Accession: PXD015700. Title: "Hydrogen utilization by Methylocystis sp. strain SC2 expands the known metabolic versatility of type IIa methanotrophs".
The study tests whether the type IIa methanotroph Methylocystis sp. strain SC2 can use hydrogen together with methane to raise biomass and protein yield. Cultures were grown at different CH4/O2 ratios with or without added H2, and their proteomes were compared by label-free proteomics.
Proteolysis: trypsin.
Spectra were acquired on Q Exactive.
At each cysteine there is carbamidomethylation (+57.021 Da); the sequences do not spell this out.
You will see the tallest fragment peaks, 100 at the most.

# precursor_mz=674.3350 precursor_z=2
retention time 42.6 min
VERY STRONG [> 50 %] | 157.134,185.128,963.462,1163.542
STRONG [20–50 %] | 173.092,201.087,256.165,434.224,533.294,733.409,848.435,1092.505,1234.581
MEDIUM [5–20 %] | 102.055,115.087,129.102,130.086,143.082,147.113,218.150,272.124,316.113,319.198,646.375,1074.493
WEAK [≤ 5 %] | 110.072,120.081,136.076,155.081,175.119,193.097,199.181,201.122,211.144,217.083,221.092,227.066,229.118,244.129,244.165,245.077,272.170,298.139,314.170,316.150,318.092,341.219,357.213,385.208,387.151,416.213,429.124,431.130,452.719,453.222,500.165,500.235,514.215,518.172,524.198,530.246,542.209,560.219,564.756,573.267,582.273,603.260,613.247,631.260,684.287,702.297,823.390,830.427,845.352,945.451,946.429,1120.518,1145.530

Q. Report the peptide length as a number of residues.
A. Residue count: 13.

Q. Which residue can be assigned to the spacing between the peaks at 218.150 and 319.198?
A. They sit 101.048 apart, and that matches threonine (T) (residue mass 101.048).

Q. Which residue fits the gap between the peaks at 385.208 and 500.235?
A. Difference 115.027, in line with aspartate (D) (residue mass 115.027).

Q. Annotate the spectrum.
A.
147.113 y1 +K
218.150 y2 +A
319.198 y3 +T
434.224 y4 +D
533.294 y5 +V
646.375 y6 +L
733.409 y7 +S
848.435 y8 +D
963.462 y9 +D
1092.505 y10 +E
1163.542 y11 +A
582.273 y11++
1234.581 y12 +A
185.128 b2 +LA
256.165 b3 +A
385.208 b4 +E
500.235 b5 +D
702.297 b7 +DS
129.102 y1-H2O
130.086 y1-NH3
201.122 y2-NH3
416.213 y4-H2O
830.427 y8-H2O
945.451 y9-H2O
946.429 y9-NH3
1074.493 y10-H2O
1145.530 y11-H2O
573.267 y11-H2O++
684.287 b7-H2O
157.134 a2
357.213 a4
115.087 internal-AA-CO
143.082 internal-AA
155.081 internal-TA-H2O
173.092 internal-TA
201.087 internal-AE
217.083 internal-DT
227.066 internal-ED-H2O
245.077 internal-ED
272.124 internal-AAE
298.139 internal-DSL-H2O
316.113 internal-AED
316.150 internal-DSL
318.092 internal-DDS
387.151 internal-AAED
102.055 imm E

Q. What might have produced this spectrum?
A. LAAEDDSLVDTAK
Certainty: very strong, 99%

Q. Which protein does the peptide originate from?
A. L,D-transpeptidase family protein (F7D13_03950, A0ABX6EEJ6, Methylocystis rosea), residues 164 to 176 (not unique: other genes encoding it, 1).